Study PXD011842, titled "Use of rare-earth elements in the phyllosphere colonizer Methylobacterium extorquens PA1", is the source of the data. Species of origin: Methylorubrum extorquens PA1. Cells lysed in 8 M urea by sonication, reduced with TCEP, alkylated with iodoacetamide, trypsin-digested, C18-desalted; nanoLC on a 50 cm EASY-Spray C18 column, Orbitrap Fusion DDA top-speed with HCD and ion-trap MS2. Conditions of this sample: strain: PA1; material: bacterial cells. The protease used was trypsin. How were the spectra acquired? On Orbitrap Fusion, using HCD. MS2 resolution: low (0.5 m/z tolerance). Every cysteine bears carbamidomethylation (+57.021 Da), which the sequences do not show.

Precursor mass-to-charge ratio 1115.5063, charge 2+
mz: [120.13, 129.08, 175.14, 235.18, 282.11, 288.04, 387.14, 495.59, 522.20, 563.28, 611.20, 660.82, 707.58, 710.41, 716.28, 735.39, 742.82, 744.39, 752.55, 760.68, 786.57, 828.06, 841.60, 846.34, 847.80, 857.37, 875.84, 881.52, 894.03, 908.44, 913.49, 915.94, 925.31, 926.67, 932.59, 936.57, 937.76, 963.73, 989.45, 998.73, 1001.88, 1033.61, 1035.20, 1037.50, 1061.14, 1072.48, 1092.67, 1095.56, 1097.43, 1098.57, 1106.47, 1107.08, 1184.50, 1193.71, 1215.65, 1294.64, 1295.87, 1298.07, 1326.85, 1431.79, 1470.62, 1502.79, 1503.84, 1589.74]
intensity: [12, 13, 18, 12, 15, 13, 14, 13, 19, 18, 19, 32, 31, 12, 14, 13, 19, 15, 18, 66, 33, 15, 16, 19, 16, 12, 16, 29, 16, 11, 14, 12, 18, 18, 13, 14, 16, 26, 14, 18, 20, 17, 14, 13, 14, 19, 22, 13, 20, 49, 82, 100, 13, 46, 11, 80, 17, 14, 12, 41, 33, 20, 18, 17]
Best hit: AYFSATSAHTCTGDGNAMVLR - 99%
Share of listed intensity explained: 48% | Cleavages seen: 13 of 20 | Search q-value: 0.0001 | Measured neutral mass: 2228.998 Da
Ion assignments: 1106.47 p-H2O^2, 1294.64 y12, 760.68 y7, 1193.71 y11, 1431.79 y13, 1470.62 b14, 786.57 y15-H2O^2, 707.58 y13-H2O^2, 881.52 y17^2, 1502.79 y14, 522.20 b5-H2O, 1503.84 y14 13C, 175.14 y1, 925.31 y18^2, 998.73 y19^2, 1033.61 y10, 1589.74 y15, 936.57 b9, 387.14 y3, 1037.50 b10, 932.59 y9, 710.41 b7-H2O, 120.13 imm F, 235.18 b2, 908.44 a9